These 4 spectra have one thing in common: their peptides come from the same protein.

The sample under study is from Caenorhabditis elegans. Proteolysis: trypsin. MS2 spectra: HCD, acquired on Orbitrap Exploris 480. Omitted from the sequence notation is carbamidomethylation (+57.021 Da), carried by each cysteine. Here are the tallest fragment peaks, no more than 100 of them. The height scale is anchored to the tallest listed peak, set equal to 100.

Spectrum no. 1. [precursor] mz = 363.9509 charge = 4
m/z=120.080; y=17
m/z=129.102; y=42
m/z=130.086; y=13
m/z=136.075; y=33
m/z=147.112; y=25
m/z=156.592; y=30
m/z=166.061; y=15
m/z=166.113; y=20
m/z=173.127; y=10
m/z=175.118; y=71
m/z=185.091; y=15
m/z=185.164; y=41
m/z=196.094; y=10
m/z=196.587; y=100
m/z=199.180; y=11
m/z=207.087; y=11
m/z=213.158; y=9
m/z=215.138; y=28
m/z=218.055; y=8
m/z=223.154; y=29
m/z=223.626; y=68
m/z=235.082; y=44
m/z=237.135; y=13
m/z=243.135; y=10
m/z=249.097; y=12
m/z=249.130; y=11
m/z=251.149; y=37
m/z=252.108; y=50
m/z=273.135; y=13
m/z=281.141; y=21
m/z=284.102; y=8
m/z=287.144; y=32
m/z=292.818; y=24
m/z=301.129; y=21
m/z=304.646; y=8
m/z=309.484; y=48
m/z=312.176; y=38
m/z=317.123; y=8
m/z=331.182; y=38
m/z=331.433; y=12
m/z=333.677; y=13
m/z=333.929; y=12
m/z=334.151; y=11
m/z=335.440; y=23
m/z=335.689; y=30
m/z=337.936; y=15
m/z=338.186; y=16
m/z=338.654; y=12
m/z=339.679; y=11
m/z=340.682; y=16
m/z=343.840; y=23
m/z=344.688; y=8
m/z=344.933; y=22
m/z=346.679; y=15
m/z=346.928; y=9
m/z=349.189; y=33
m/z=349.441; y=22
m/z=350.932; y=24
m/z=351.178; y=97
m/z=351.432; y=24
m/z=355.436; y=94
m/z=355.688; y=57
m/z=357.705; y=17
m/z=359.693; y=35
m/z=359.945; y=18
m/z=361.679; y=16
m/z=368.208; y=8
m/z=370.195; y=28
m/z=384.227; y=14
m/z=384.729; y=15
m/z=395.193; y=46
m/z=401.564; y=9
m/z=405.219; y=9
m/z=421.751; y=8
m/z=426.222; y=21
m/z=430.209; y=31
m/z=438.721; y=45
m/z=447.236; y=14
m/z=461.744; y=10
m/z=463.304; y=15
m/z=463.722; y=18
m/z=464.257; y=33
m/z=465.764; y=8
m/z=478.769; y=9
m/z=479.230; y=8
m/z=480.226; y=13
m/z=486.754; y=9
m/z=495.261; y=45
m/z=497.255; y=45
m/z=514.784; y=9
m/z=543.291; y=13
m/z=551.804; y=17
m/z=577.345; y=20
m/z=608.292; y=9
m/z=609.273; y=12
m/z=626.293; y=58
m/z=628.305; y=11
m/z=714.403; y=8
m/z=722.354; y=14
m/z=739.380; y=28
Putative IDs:
  NHVLLHLEANHR (firm)
Peak labels: 156.592 y2²⁺ | 175.118 y1 | 185.164 internal-VL-CO | 213.158 internal-VL | 223.154 internal-LH-CO | 223.626 b4-H2O²⁺ | 235.082 b2-NH3 | 237.135 internal-HV | 249.130 y4²⁺ | 251.149 internal-LH | 252.108 b2 | 292.818 y7³⁺ | 304.646 y5-H2O²⁺ | 312.176 y2 | 334.151 b3-NH3 | 335.440 y11⁴⁺ | 335.689 y11⁴⁺ M+1 | 349.189 b6-NH3²⁺ | 351.178 b3 | 357.705 b6²⁺ | 359.693 prec-NH3⁴⁺ | 359.945 prec-NH3⁴⁺ M+1 | 361.679 y6-NH3²⁺ | 368.208 y9³⁺ | 370.195 y6²⁺ | 426.222 y3 | 430.209 y7-NH3²⁺ | 438.721 y7²⁺ | 447.236 b4-NH3 | 463.304 internal-HVLL | 464.257 b4 | 478.769 b8²⁺ | 480.226 y4-NH3 | 486.754 y8-NH3²⁺ | 495.261 y8²⁺ | 497.255 y4 | 543.291 y9-NH3²⁺ | 551.804 y9²⁺ | 577.345 b5 | 608.292 y5-H2O | 609.273 y5-NH3 | 626.293 y5 | 714.403 b6 | 722.354 y6-NH3 | 739.380 y6

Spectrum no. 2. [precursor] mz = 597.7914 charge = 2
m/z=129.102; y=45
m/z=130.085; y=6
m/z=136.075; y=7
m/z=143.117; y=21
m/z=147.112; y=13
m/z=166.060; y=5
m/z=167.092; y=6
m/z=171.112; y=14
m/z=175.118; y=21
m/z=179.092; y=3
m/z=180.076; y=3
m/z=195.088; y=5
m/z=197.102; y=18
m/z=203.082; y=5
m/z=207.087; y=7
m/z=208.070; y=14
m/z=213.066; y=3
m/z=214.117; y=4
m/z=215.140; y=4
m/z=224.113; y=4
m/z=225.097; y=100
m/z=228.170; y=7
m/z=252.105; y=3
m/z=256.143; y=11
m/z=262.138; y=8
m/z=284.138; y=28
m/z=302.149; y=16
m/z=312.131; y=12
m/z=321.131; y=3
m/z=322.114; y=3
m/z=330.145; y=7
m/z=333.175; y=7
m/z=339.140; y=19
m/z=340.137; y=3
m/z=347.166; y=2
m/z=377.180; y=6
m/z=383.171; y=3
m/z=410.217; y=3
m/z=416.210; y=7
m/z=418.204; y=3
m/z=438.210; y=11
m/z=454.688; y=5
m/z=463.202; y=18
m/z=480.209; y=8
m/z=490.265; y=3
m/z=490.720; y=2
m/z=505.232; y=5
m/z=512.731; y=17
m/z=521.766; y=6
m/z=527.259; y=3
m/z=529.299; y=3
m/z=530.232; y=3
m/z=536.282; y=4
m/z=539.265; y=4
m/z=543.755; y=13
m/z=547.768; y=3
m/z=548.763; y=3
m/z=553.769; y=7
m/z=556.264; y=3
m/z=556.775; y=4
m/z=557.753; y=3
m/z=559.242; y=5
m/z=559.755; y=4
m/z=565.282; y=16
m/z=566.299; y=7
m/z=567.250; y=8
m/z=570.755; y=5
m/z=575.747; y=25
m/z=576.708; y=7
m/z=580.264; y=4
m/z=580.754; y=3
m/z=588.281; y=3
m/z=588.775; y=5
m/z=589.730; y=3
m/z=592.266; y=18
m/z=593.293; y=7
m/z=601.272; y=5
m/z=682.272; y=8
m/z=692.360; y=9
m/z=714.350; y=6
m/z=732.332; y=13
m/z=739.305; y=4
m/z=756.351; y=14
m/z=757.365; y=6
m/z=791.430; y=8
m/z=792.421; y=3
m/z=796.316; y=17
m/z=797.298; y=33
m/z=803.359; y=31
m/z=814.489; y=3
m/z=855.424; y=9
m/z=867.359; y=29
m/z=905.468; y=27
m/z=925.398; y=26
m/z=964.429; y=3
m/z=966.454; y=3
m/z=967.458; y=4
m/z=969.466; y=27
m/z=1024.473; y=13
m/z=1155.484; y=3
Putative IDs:
  GIVKDDYNDR (firm)
Peak labels: 136.075 immonium Y | 143.117 a2 | 171.112 b2 | 175.118 y1 | 454.688 y7-NH3²⁺ | 463.202 y7²⁺ | 512.731 y8²⁺ | 567.250 y4 | 588.775 prec-H2O²⁺ | 682.272 y5 | 797.298 y6 | 925.398 y7 | 1024.473 y8

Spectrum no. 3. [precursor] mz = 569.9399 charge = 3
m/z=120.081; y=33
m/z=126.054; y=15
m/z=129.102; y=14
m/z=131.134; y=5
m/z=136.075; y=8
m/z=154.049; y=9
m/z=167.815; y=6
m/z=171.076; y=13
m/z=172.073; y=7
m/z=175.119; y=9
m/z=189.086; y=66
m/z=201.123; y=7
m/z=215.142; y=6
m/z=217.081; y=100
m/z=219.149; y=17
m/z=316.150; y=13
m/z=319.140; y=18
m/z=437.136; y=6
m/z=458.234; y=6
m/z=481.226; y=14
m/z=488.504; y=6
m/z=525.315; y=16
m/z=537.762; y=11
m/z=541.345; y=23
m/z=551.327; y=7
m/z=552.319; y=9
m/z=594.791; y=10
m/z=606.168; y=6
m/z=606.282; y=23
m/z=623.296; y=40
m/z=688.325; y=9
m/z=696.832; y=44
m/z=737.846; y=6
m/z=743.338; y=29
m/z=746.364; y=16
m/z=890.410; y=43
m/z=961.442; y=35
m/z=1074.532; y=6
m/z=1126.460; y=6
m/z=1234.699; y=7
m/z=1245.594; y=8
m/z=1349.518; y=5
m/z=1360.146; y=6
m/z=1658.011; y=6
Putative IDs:
  SEVFGNLAFHNESTR (firm)
Peak labels: 120.081 immonium F | 172.073 internal-GN | 175.119 y1 | 189.086 a2 | 217.081 b2 | 316.150 b3 | 319.140 internal-FGN | 481.226 y8²⁺ | 537.762 y9²⁺ | 594.791 y10²⁺ | 606.282 y5 | 623.296 y11²⁺ | 688.325 y12-NH3²⁺ | 696.832 y12²⁺ | 737.846 y13-NH3²⁺ | 743.338 y6 | 746.364 y13²⁺ | 890.410 y7 | 961.442 y8 | 1074.532 y9 | 1245.594 y11

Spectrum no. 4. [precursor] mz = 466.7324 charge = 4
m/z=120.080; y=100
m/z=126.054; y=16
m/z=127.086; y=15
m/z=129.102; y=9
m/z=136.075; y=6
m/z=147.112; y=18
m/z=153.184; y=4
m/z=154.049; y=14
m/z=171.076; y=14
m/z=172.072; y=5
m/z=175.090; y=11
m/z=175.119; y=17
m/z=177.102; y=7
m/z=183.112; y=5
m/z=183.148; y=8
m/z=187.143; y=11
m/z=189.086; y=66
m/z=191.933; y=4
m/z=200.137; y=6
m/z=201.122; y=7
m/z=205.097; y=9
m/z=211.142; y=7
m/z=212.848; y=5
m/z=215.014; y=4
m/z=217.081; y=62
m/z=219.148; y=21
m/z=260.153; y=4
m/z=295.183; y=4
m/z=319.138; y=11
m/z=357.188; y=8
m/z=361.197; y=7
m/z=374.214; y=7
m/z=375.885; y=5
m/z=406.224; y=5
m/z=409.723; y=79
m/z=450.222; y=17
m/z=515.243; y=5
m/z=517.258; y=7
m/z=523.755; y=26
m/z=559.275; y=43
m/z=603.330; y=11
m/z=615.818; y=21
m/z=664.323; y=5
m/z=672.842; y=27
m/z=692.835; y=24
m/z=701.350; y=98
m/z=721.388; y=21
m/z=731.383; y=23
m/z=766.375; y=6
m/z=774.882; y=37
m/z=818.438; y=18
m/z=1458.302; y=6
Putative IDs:
  SEVFGNLAFHNESTRR (firm)
Peak labels: 120.080 immonium F | 172.072 internal-GN | 175.119 y1 | 177.102 internal-FG-CO | 189.086 a2 | 205.097 internal-FG | 217.081 b2 | 260.153 y4²⁺ | 319.138 internal-FGN | 450.222 y7²⁺ | 515.243 y8-NH3²⁺ | 523.755 y8²⁺ | 559.275 y9²⁺ | 615.818 y10²⁺ | 664.323 y11-NH3²⁺ | 672.842 y11²⁺ | 692.835 y12-NH3²⁺ | 701.350 y12²⁺ | 766.375 y13-NH3²⁺ | 774.882 y13²⁺

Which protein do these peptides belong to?
Phosphatidylinositol 3,4,5-trisphosphate 3-phosphatase and dual-specificity protein phosphatase daf-18 (daf-18, G5EE01).

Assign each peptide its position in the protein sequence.
GIVKDDYNDR (457-466), SEVFGNLAFHNESTR (542-556), SEVFGNLAFHNESTRR (542-557), NHVLLHLEANHR (911-922).

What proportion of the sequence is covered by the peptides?
Of the 962 residues in the protein, the peptides cover 38, or 4%.